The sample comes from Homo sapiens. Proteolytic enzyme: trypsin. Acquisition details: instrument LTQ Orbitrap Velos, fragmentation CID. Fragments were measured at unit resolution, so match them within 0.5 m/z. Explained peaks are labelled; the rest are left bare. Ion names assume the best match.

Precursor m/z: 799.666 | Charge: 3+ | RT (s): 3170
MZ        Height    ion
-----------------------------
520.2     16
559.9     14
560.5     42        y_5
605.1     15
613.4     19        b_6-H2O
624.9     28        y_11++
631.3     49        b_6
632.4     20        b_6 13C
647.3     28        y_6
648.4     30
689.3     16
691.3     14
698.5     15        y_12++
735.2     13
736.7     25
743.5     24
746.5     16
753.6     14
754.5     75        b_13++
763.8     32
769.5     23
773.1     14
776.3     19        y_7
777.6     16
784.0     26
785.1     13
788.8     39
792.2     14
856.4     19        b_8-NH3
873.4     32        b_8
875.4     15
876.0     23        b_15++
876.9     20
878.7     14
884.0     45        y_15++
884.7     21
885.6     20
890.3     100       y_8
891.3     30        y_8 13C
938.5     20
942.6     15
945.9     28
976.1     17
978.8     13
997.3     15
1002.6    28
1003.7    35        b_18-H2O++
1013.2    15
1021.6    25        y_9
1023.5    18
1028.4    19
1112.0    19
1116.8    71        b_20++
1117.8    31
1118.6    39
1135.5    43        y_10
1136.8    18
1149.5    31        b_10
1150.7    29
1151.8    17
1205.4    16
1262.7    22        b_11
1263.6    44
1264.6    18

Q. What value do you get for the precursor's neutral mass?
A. First m/z − 1.00728, then × 3: 2395.976 Da.

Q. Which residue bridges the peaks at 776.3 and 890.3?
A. The interval measures 114.0 and matches asparagine (N), residue mass 114.0.

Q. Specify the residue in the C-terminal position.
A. Phenylalanine, F.

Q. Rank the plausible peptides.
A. TGDEEVNQEFINMNESDAHAF - 99%

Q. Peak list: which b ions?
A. b6, b8, b10, b11, b13, b15 and b20.

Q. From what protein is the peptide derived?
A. Myeloid leukemia factor 1 (MLF1, P58340), residues 175 to 195.

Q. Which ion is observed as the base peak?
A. The ion y_8 gives the peak at m/z 890.3; it corresponds to the last 8 residues (NESDAHAF), charge 1+.